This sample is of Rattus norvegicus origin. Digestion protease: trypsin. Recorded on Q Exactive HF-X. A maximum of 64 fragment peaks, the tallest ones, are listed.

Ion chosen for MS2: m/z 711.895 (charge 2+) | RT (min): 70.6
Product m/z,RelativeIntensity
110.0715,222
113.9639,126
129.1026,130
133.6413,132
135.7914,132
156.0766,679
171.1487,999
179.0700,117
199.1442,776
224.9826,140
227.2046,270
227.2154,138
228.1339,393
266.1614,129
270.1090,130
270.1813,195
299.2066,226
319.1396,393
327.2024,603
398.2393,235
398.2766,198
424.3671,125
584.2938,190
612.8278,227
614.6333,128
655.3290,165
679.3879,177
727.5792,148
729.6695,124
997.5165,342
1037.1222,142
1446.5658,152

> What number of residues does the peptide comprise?
Peptide length = 14 residues.

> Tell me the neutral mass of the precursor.
Applying (m/z − 1.00728) × 2 yields 1421.775 Da.

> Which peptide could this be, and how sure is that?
{"VVAGVASALAHKYH": 0.99}

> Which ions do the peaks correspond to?
imm. H (110.07); y1 (156.08); a2 (171.15); b2 (199.14); int VAG (228.13); int HK (266.16); b3 (270.18); a4 (299.21); y2 (319.14); b4 (327.20); y4 (584.29); y12++ (612.83); y5 (655.33); y9 (997.52)

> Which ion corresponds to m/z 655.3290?
The peak at m/z 655.3290 comes from y5, that is, the last 5 residues (AHKYH), charge 1+.

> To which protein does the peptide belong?
Hemoglobin subunit beta-2 (P11517), residues 134 to 147 (other genes whose proteins hold it: 4).

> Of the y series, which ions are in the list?
y1, y2, y4, y5, y9 and y12.